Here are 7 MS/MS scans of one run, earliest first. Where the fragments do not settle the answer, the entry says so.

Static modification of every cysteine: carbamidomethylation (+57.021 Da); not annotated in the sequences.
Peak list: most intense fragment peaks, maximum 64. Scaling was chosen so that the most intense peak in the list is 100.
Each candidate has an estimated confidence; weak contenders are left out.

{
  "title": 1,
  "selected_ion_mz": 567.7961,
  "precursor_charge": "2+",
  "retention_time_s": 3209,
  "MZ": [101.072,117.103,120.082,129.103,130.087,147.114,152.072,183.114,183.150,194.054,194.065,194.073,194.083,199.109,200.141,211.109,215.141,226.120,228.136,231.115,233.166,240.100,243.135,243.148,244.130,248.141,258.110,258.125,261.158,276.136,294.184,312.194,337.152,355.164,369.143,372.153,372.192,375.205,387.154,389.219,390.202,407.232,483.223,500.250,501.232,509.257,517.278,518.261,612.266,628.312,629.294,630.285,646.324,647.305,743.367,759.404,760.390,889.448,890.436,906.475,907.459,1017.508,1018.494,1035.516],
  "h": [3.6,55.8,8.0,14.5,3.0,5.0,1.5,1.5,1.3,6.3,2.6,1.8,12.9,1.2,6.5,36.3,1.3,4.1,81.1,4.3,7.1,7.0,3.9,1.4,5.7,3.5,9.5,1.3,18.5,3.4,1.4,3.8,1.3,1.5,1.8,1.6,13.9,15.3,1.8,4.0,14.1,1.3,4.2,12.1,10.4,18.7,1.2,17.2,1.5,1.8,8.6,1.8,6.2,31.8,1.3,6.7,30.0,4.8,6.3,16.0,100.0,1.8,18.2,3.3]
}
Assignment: VQFLEQQ(+0.98)NK (80%) / VQFLEQ(+0.98)QNK (20%)
Positional isomers that this scan does not fully resolve.
From protein: Keratin, type II cytoskeletal 4 (KRT4, P19013); Neutral mass: 1133.578 Da
Assigned peaks (first sequence): {"Q immonium": 101.072, "F immonium": 120.082, "y1-H2O": 129.103, "y1-NH3": 130.087, "y1": 147.114, "a2": 200.141, "b2-NH3": 211.109, "int LE-CO": 215.141, "b2": 228.136, "int EQ-H2O": 240.100, "int LE": 243.135, "y2-H2O": 243.148, "y2-NH3": 244.130, "int QF-CO": 248.141, "int EQ": 258.110, "y2": 261.158, "int QF": 276.136, "int EQQ(+0.98)-H2O": 369.143, "int QQ(+0.98)N": 372.153, "y3-H2O": 372.192, "b3": 375.205, "int EQQ(+0.98)": 387.154, "int QFL": 389.219, "y3": 390.202, "y4-H2O": 500.250, "y4-NH3": 501.232, "y8-H2O^2": 509.257, "y4": 518.261, "y5-H2O": 629.294, "y5": 647.305, "y6-NH3": 743.367, "y6": 760.390, "y7-H2O": 889.448, "y7-NH3": 890.436, "y7": 907.459, "y8-H2O": 1017.508, "y8-NH3": 1018.494, "y8": 1035.516}

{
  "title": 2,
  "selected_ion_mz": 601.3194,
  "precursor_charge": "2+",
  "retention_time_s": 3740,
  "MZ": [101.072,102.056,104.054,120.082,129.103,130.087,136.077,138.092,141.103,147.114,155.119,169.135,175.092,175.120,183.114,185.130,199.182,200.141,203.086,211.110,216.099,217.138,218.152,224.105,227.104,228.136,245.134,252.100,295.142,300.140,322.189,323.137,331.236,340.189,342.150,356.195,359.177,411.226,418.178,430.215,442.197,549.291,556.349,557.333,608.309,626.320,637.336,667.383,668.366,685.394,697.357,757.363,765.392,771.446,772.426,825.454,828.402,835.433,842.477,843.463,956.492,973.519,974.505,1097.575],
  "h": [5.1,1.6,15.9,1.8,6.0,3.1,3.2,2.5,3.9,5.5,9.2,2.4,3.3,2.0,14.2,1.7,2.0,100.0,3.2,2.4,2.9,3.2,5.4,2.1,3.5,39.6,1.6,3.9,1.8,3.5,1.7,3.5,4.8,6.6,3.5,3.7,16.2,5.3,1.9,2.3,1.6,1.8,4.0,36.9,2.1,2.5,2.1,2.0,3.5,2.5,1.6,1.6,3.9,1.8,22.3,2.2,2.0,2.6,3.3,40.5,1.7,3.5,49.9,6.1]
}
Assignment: NLMASQPQ(+0.98)LAK (98%)
Precursor error: +5.8 ppm; Explained intensity: 80%; From protein: Plakophilin-1 (PKP1, Q13835); Neutral mass: 1200.624 Da
Assigned peaks: {"Q immonium": 101.072, "M immonium": 104.054, "y1-H2O": 129.103, "y1-NH3": 130.087, "y1": 147.114, "int MA-CO": 175.092, "int LA": 185.130, "a2": 200.141, "int MA": 203.086, "b2-NH3": 211.110, "int SQ": 216.099, "int LM-CO": 217.138, "y2": 218.152, "int PQ(+0.98)": 227.104, "b2": 228.136, "int LM": 245.134, "y3": 331.236, "int PQ(+0.98)L": 340.189, "b3-NH3": 342.150, "b3": 359.177, "int PQ(+0.98)LA": 411.226, "int MASQ": 418.178, "b4": 430.215, "int SQPQ(+0.98)": 442.197, "y5": 557.333, "y6-NH3": 668.366, "y6": 685.394, "y7": 772.426, "y8-H2O": 825.454, "y8": 843.463, "y9-H2O": 956.492, "y9": 974.505}

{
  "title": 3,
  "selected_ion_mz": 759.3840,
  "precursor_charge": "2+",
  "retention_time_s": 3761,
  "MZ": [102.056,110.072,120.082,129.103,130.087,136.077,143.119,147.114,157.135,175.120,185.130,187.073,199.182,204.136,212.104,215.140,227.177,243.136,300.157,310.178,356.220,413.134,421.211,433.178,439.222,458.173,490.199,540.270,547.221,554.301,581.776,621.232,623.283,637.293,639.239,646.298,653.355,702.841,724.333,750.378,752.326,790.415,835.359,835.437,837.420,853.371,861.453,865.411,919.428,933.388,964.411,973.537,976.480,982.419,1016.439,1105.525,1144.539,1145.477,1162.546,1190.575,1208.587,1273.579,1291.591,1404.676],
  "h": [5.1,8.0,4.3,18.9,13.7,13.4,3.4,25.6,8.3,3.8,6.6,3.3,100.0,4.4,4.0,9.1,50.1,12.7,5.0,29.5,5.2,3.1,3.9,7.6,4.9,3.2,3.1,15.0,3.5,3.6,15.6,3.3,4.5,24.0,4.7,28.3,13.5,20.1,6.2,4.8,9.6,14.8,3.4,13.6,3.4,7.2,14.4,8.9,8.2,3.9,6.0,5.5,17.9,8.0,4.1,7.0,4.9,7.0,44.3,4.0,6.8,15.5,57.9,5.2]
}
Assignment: LLEGEDAHLTQ(+0.98)YK (99%)
Precursor error: +8.2 ppm; Explained intensity: 80%; From protein: Keratin, type I cytoskeletal 17 (KRT17, Q04695); Neutral mass: 1516.753 Da
Assigned peaks: {"E immonium": 102.056, "H immonium": 110.072, "y1-H2O": 129.103, "y1-NH3": 130.087, "Y immonium": 136.077, "y1": 147.114, "int EG": 187.073, "a2": 199.182, "int LT": 215.140, "b2": 227.177, "int LE": 243.136, "int LEG": 300.157, "y2": 310.178, "b3": 356.220, "y3-H2O": 421.211, "y3": 439.222, "y4": 540.270, "y10^2": 581.776, "y11-H2O^2": 637.293, "y11^2": 646.298, "y5": 653.355, "y12^2": 702.841, "precursor-H2O^2": 750.378, "y6": 790.415, "a8": 837.420, "y7": 861.453, "b8": 865.411, "y8": 976.480, "y9": 1105.525, "y10-H2O": 1144.539, "y10": 1162.546, "b11-H2O": 1190.575, "b11": 1208.587, "y11-H2O": 1273.579, "y11": 1291.591, "y12": 1404.676}

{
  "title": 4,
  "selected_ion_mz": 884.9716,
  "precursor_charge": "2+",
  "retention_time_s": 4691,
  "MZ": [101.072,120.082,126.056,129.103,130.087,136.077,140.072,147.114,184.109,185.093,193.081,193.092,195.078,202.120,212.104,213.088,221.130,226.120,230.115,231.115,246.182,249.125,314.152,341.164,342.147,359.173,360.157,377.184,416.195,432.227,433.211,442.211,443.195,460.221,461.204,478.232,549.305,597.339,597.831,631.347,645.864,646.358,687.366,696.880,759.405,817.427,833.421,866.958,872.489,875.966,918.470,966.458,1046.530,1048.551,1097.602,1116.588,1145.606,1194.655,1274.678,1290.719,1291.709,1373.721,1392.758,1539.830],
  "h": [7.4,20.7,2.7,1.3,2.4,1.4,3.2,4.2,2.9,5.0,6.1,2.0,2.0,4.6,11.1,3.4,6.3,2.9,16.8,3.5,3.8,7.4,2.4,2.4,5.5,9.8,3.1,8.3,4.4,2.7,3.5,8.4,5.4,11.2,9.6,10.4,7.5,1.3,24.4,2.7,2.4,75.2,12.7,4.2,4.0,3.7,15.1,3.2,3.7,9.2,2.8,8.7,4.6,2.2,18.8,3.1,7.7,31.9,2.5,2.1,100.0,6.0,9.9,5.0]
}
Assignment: QTFTPPPQLQQ(+0.98)QQVK (35%) / QTFTPPPQLQQQ(+0.98)QVK (30%) / QTFTPPPQLQQQQ(+0.98)VK (25%)
Positional isomers that this scan does not fully resolve.
From protein: Small proline-rich protein 3 (SPRR3, Q9UBC9); Neutral mass: 1767.929 Da
Assigned peaks (first sequence): {"a1": 101.072, "F immonium": 120.082, "y1-H2O": 129.103, "y1-NH3": 130.087, "y1": 147.114, "a2": 202.120, "b2-H2O": 212.104, "b2-NH3": 213.088, "int TF-CO": 221.130, "int PQ": 226.120, "b2": 230.115, "int TF-H2O": 231.115, "y2": 246.182, "int TF": 249.125, "b3-H2O": 359.173, "b3-NH3": 360.157, "b3": 377.184, "b4-H2O": 460.221, "b4-NH3": 461.204, "b4": 478.232, "y9^2": 549.305, "y10^2": 597.831, "y5": 631.347, "y11^2": 646.358, "y12^2": 696.880, "y6": 759.405, "y7": 872.489, "precursor-H2O^2": 875.966, "y9": 1097.602, "y10": 1194.655, "y11-NH3": 1274.678, "y11": 1291.709, "y12": 1392.758, "y13": 1539.830}

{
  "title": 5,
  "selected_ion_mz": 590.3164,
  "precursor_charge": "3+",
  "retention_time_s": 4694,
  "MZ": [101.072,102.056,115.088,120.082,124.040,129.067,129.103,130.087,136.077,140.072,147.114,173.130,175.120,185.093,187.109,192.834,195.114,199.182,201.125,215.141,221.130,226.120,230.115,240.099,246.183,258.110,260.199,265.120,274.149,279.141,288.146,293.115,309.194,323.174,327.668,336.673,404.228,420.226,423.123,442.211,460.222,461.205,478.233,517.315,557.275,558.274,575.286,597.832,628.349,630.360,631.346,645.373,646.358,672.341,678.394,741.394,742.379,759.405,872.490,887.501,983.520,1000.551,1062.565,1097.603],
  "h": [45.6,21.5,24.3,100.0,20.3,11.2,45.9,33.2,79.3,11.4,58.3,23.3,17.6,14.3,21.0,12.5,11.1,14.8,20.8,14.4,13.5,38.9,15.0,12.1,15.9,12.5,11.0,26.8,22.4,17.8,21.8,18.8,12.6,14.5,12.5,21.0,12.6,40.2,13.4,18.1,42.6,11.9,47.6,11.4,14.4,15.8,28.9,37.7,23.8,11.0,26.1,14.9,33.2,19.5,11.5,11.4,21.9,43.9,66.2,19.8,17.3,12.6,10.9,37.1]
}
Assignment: QTFTPPPQLQQQQ(+0.98)VK (35%) / QTFTPPPQLQQ(+0.98)QQVK (30%) / QTFTPPPQLQQQ(+0.98)QVK (25%) / QTFTPPPQLQ(+0.98)QQQVK (10%)
Positional isomers that this scan does not fully resolve.
From protein: Small proline-rich protein 3 (SPRR3, Q9UBC9); Neutral mass: 1767.927 Da
Assigned peaks (first sequence): {"a1": 101.072, "F immonium": 120.082, "y1-H2O": 129.103, "y1-NH3": 130.087, "y1": 147.114, "int PP": 195.114, "int PQ": 226.120, "b2": 230.115, "y2": 246.183, "int QQ(+0.98)": 258.110, "int PPQ": 323.174, "int PPPQ": 420.226, "b4-H2O": 460.222, "b4-NH3": 461.205, "b4": 478.233, "b5-H2O": 557.275, "b5": 575.286, "y10^2": 597.832, "y5": 631.346, "y11^2": 646.358, "b6": 672.341, "y6-NH3": 742.379, "y6": 759.405, "y7": 872.490, "y8-NH3": 983.520, "y8": 1000.551, "y9": 1097.603}

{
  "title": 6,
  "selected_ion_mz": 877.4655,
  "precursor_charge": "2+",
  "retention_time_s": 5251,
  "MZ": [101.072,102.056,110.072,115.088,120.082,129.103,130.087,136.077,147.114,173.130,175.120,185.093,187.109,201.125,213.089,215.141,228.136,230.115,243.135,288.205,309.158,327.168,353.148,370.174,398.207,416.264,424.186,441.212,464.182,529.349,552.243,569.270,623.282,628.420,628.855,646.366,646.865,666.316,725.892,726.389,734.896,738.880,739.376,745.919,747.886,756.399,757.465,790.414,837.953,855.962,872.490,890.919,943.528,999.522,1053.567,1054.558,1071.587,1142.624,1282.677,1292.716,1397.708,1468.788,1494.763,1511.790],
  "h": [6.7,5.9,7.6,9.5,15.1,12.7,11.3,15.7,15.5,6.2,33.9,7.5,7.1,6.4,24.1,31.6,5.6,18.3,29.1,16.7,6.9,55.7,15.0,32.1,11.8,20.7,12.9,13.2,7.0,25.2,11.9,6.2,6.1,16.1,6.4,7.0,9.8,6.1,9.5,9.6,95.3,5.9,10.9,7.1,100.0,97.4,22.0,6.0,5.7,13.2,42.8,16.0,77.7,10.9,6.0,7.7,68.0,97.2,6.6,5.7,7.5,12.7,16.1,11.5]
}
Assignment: IEPDR(+0.98)AQADEVLQLR (99%)
Precursor error: +9.0 ppm; Explained intensity: 63%; From protein: Periplakin (PPL, O60437); Neutral mass: 1752.916 Da
Assigned peaks: {"Q immonium": 101.072, "E immonium": 102.056, "y1": 175.120, "int PD-CO": 185.093, "int PD": 213.089, "a2": 215.141, "b2": 243.135, "y2": 288.205, "int PDR(+0.98)": 370.174, "y3": 416.264, "int PDR(+0.98)A": 441.212, "y4": 529.349, "int PDR(+0.98)AQ": 569.270, "y5": 628.420, "b6-NH3": 666.316, "y13-NH3^2": 747.886, "y13^2": 756.399, "y6": 757.465, "b14^2": 790.414, "y7": 872.490, "y8": 943.528, "y9-H2O": 1053.567, "y9-NH3": 1054.558, "y9": 1071.587, "y10": 1142.624, "y11-NH3": 1282.677, "y12-NH3": 1397.708, "y13-NH3": 1494.763, "y13": 1511.790}

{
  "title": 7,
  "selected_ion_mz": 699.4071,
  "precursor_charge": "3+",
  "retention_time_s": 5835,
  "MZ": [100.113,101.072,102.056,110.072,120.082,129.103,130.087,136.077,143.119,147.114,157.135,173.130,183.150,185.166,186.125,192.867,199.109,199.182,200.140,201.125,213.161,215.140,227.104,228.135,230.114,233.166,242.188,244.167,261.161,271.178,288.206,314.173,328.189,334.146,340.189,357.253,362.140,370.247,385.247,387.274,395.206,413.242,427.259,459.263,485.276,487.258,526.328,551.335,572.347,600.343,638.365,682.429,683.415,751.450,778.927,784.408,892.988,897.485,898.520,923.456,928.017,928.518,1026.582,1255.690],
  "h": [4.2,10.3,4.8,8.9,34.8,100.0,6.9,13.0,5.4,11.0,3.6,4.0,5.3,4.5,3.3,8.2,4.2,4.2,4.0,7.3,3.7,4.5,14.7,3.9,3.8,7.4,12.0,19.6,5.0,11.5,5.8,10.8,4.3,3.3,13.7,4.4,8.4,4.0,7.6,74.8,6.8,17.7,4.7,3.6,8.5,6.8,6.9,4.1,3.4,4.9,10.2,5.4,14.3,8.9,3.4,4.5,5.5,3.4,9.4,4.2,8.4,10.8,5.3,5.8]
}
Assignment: LKPELFLTQQFLSGHLPK (99%)
Precursor error: +7.9 ppm; Explained intensity: 48%; From protein: Gasdermin-C (GSDMC, Q9BYG8); Neutral mass: 2095.199 Da
Assigned peaks: {"Q immonium": 101.072, "E immonium": 102.056, "H immonium": 110.072, "F immonium": 120.082, "y1-H2O": 129.103, "y1-NH3": 130.087, "y1": 147.114, "b2": 242.188, "y2": 244.167, "int PEL": 340.189, "y3": 357.253, "int LSGH": 395.206, "int PELF": 487.258, "y5": 551.335, "int PELFL": 600.343, "y6": 638.365, "y7": 751.450, "y8": 898.520, "y16^2": 928.017, "y16^2+i": 928.518, "y9": 1026.582, "y11": 1255.690}

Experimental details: Taxonomy: Homo sapiens. The sample: material: saliva; clinical group: healthy; fraction: 2. Proteins were proteolysed with trypsin. Note that fragmentation was by HCD.